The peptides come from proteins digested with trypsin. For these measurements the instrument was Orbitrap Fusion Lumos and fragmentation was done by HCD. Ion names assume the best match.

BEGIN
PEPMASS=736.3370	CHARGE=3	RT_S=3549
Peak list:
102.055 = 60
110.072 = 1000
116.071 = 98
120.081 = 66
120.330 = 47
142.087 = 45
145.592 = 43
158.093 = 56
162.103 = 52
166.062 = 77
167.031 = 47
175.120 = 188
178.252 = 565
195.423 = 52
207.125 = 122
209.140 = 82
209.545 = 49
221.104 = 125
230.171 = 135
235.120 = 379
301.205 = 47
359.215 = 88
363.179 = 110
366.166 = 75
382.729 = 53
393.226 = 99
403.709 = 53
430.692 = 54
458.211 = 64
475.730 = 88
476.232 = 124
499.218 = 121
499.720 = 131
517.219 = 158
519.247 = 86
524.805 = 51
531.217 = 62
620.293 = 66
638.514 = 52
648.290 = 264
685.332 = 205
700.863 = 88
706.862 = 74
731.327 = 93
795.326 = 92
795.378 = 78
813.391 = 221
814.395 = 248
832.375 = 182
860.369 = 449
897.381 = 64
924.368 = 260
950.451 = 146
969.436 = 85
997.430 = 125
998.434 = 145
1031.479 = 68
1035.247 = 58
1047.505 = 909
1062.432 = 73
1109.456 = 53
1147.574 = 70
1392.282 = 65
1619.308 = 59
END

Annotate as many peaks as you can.
102.055 imm E, 110.072 imm H, 120.081 imm F, 158.093 y1-NH3, 175.120 y1, 207.125 internal PH-CO, 230.171 whole tag, 235.120 internal PH, 359.215 b1, 363.179 internal PHQ, 393.226 y3, 475.730 y7 2+, 519.247 b2, 531.217 b6 2+, 620.293 a3, 648.290 b3, 685.332 y5, 731.327 b4-CH4SO, 795.326 b4, 795.378 y6-H2O, 813.391 y6, 860.369 b5-CH4SO, 924.368 b5, 950.451 y7, 997.430 b6-CH4SO, 998.434 b6-CH4SO isotope, 1047.505 y8

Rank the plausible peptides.
[+229.1629]-EC[+57.0215]EM[+15.9949]EHVPHQYEFAR
Reliability: secure

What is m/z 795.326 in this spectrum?
It is b4 at m/z 795.326: the first 4 residues (ECEM), charge 1+.